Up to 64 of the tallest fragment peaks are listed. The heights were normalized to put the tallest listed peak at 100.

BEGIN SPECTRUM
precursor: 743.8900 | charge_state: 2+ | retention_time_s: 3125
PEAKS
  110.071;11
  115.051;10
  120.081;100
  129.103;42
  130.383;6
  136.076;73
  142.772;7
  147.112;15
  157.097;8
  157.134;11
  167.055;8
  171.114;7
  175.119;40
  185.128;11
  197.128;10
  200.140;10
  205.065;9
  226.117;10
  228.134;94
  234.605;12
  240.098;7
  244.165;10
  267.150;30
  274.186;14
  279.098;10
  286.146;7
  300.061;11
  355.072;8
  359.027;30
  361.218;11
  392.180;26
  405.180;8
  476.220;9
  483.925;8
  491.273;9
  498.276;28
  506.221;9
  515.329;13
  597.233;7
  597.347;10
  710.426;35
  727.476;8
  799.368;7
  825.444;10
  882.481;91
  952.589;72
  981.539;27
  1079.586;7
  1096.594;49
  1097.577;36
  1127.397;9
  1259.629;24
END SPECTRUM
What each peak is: 175.119 = y1+ +R, 274.186 = y2+ +V, 361.218 = y3+ +S, 498.276 = y4+ +H, 597.347 = y5+ +V, 710.426 = y6+ +I, 825.444 = y7+ +D, 882.481 = y8+ +G, 981.539 = y9+ +V, 491.273 = y9++, 1096.594 = y10+ +D, 1259.629 = y11+ +Y, 115.051 = b1+ +[Carbamyl]-A, 228.134 = b2+ +L, 506.221 = b4+ +YD, 200.140 = a2+, 129.103 = int. VG-CO, 157.097 = int. VG, 279.098 = int. YD, 392.180 = int. LYD, 110.071 = immonium H, 136.076 = immonium Y
Peptide: [Carbamyl]-ALYDVGDIVHSVR
Certainty: near certain
Mods: carbamylation on the N-terminus; Theoretical neutral mass: 1485.7576 Da; Share of listed intensity explained: 56%; Backbone bonds with an ion: 12 of 12; Taxon: Homo sapiens; Order not fixed by the main ion series: none

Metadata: In terms of species, the sample is from Homo sapiens. Sample details: material: lung tissue; clinical group: lung squamous cell carcinoma tumor; method: label-free LC-MS/MS, Q Exactive, basic reversed-phase fractionation; fraction: bRPLC fraction 10. The digestion used trypsin. Peptide fragmentation: HCD.